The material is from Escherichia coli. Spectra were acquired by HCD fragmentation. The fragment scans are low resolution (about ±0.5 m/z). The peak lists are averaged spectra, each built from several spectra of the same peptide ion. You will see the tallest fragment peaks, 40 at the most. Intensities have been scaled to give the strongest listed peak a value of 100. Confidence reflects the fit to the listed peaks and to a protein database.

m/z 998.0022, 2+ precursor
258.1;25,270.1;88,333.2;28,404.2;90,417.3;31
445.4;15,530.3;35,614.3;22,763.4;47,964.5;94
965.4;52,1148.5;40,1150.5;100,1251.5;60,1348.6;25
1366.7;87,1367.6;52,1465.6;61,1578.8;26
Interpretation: GVLFLVDTWGGSPFN[+0.9840]AASR, probability 0.99
Intensity explained: 91%
Backbone bonds with an ion: 10 of 18
Protein: PTS system mannose-specific EIIAB component (manX, P69797)
Organism: Escherichia coli
Ions assigned: b3 270.1; y3 333.2; y4 404.2; b4 417.3; y9-H2O++ 445.4; b5 530.3; y7 763.4; y10 964.5; y10 iso1 965.4; y11 1150.5; y12 1251.5; y13-H2O 1348.6; y13 1366.7; y13 iso1 1367.6; y14 1465.6; y15 1578.8